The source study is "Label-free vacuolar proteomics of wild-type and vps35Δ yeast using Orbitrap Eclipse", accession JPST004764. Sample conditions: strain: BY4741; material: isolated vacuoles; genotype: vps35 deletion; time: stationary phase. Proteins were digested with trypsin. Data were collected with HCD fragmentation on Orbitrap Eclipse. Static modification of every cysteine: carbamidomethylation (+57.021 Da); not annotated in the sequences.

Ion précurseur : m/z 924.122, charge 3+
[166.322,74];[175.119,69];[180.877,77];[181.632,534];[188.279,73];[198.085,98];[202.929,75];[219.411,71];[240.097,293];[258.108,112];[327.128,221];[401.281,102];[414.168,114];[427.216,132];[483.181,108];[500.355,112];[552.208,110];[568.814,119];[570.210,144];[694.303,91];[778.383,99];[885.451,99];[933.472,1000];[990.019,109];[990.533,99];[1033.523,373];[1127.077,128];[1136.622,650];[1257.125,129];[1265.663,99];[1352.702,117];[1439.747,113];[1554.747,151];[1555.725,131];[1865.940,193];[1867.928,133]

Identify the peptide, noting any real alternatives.
EQSSSSVSLPTLDSSEPCHIEVILR - 99%

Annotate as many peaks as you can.
| m/z | ion |
|---|---|
| 175.119 | y1 |
| 401.281 | y3 |
| 500.355 | y4 |
| 1136.622 | y9 |
| 568.814 | y9 2+ |
| 1265.663 | y10 |
| 1352.702 | y11 |
| 1439.747 | y12 |
| 1554.747 | y13 |
| 1865.940 | y16 |
| 933.472 | y16 2+ |
| 990.019 | y17 2+ |
| 1033.523 | y18 2+ |
| 1257.125 | y23 2+ |
| 258.108 | b2 |
| 240.097 | b2-H2O |
| 327.128 | b3-H2O |
| 414.168 | b4-H2O |
| 427.216 | internal PTLD |